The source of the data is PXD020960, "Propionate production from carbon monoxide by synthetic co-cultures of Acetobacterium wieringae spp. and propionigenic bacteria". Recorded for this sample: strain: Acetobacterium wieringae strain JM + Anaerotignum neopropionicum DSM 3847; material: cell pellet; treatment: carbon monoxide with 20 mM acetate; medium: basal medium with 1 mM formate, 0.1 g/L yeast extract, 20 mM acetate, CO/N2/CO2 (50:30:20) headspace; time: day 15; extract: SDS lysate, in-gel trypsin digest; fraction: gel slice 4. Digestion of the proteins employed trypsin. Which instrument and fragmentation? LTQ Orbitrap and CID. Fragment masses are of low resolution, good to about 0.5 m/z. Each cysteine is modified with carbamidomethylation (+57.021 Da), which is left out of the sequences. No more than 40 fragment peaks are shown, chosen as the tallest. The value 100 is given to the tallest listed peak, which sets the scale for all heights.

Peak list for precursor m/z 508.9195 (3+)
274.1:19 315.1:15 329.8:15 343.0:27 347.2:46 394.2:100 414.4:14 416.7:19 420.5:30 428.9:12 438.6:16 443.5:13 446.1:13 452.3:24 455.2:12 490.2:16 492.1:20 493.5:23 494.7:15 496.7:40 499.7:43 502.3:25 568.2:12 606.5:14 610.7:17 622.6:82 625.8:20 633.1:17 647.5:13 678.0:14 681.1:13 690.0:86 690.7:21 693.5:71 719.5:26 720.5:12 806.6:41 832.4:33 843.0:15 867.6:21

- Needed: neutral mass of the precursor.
  It comes to 1523.737 Da, via (m/z − 1.00728) × 3.

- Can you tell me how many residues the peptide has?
  13 residues in total.

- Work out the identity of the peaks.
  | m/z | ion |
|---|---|
| 347.2 | y3 or y6++ |
| 443.5 | b8-H2O++ |
| 452.3 | b8++ |
| 606.5 | b5 |
| 622.6 | y5 |
| 625.8 | b11++ |
| 693.5 | y6 |
| 719.5 | b6 |
| 720.5 | b6 M+1 |
| 806.6 | y7 |
| 832.4 | b7 |

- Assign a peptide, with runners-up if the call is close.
  M(ox)NKSELIAQM(ox)AEK (0.99)

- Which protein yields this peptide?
  DNA-binding protein HU (hup, A0A1F2PLG7, Acetobacterium wieringae), residues 1 to 13.

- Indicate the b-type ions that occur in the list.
  b5, b6, b7, b8 and b11.